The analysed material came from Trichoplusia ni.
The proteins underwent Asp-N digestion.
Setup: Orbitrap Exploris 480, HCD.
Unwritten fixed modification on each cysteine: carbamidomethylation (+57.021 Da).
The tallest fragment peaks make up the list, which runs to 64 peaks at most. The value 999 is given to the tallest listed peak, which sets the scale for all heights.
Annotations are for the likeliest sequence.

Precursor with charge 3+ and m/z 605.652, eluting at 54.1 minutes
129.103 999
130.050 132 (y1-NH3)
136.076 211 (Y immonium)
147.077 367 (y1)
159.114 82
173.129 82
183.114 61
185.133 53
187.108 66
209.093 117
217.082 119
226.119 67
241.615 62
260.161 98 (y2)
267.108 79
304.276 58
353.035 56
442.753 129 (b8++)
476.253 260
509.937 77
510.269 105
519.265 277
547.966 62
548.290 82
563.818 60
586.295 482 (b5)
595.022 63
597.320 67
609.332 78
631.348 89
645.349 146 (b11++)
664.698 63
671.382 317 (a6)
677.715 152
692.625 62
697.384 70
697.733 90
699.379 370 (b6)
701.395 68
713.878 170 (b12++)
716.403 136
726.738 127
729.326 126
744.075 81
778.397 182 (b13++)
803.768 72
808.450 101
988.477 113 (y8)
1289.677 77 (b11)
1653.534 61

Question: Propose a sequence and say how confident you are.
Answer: {"REVSNIKGIYEHELQ": 0.99}

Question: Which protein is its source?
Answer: Lamin-C-like (LOC113501742, A0A7E5WDM1), residues 97 to 111.

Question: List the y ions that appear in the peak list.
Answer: y1, y2 and y8.

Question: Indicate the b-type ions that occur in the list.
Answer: b5, b6, b8, b11, b12 and b13.

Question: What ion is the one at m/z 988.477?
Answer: Ion: y8. m/z: 988.477. Corresponds to the last 8 residues (GIYEHELQ), charge 1+.